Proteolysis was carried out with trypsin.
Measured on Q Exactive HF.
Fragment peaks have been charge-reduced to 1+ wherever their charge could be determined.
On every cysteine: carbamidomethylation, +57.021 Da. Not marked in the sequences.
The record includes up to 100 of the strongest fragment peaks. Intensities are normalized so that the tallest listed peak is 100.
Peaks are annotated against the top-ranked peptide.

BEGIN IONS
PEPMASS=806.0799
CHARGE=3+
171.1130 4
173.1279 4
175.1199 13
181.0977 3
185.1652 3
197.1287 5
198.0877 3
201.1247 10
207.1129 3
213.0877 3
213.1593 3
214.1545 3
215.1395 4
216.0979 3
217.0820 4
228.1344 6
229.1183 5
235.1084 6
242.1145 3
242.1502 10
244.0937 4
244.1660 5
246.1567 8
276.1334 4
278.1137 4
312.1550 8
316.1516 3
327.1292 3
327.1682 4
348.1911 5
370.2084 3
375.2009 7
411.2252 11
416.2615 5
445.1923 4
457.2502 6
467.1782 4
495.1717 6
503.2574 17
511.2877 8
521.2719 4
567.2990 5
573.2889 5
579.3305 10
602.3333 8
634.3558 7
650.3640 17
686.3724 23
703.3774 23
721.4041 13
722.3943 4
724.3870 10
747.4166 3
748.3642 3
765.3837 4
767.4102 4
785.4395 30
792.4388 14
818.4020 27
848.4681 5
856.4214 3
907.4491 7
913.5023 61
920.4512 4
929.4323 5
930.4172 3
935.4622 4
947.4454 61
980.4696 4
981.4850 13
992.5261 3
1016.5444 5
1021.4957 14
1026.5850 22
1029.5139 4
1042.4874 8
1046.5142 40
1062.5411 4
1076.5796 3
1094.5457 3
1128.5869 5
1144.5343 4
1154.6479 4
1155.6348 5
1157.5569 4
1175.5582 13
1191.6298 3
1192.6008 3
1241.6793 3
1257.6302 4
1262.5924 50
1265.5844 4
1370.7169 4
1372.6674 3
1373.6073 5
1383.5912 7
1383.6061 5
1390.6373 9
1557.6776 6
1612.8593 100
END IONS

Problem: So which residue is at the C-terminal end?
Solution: That is arginine (R).

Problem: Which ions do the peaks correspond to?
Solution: 173.1279: int. TV-CO, 175.1199: y(1), 185.1652: int. LV-CO, 198.0877: int. QS-H2O, 201.1247: int. TV, 213.1593: int. LV, 214.1545: int. QI-CO, 216.0979: int. QS, 217.0820: int. ES, 228.1344: int. VQ, 229.1183: int. DL, 242.1502: int. QI, 246.1567: y(2), 316.1516: int. SDL, 370.2084: int. QIQ, 375.2009: y(3), 445.1923: int. LESD, 457.2502: b(8)²⁺, 503.2574: y(4), 573.2889: b(5), 602.3333: y(5), 686.3724: b(6), 703.3774: y(6), 785.4395: b(7), 818.4020: y(7), 913.5023: b(8), 929.4323: y(8)-H2O, 930.4172: y(8)-NH3, 947.4454: y(8), 1026.5850: b(9), 1046.5142: y(9), 1154.6479: b(10), 1157.5569: y(10)-H2O, 1175.5582: y(10), 1241.6793: b(11), 1262.5924: y(11), 1370.7169: b(12), 1373.6073: y(12)-NH3, 1390.6373: y(12)

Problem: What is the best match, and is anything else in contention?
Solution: KLESDLVQIQSEVEDTVQEAR - 99%

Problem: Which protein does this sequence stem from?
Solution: Myosin heavy chain, fast skeletal muscle (myha, F1R6C7), residues 1729 to 1749.

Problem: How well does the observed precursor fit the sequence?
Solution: We calculate m/z 806.0782, so the error is +2.1 ppm.

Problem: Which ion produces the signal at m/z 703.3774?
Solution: m/z 703.3774 is assigned as y(6), that is, the last 6 residues (TVQEAR), charge 1+.